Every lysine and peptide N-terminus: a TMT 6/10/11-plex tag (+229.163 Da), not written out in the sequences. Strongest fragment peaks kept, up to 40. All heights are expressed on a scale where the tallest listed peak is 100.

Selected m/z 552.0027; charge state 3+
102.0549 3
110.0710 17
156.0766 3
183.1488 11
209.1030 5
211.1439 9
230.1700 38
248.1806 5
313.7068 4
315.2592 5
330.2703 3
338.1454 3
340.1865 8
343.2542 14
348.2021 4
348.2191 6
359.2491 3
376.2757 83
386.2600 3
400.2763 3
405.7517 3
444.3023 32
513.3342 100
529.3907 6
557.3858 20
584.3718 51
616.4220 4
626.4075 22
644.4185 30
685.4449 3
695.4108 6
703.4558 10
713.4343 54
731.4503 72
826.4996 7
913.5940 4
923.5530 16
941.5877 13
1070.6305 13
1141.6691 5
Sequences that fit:
- LTISSPLEAHK, probability 0.99
Modifications: only the fixed ones | Monoisotopic mass: 1652.9867 Da | Error: -0.3 ppm | Bonds covered: 10 of 10 | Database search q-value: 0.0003 | Taxon: Canis lupus | Order not shown by the fragments: none
Peak identities: imm. E at 102.0549, imm. H at 110.0710, PL-CO internal at 183.1488, AH internal at 209.1030, PL internal at 211.1439, whole tag at 230.1700, a(1) at 315.2592, EAH internal at 338.1454, PLE internal at 340.1865, b(1) at 343.2542, y(4)-H2O++ at 348.2021, y(1)-NH3 at 359.2491, y(1) at 376.2757, b(2) at 444.3023, y(2) at 513.3342, a(3) at 529.3907, b(3) at 557.3858, y(3) at 584.3718, a(4) at 616.4220, b(4)-H2O at 626.4075, b(4) at 644.4185, y(4)-H2O at 695.4108, a(5) at 703.4558, b(5)-H2O at 713.4343, b(5) at 731.4503, y(5) at 826.4996, a(7) at 913.5940, y(6) at 923.5530, b(7) at 941.5877, b(8) at 1070.6305, b(9) at 1141.6691

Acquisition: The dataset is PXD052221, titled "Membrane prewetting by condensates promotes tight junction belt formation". Sample species: Canis lupus familiaris. APEX2 biotin-phenol labelling, SP3 digestion with trypsin, TMT10plex labelling, high-pH fractionation into 6 fractions, nanoLC on Orbitrap Fusion Lumos, data-dependent acquisition. Sample conditions: strain: MDCK-II. The enzyme used for digestion was trypsin. The peptides were measured on Orbitrap Fusion Lumos.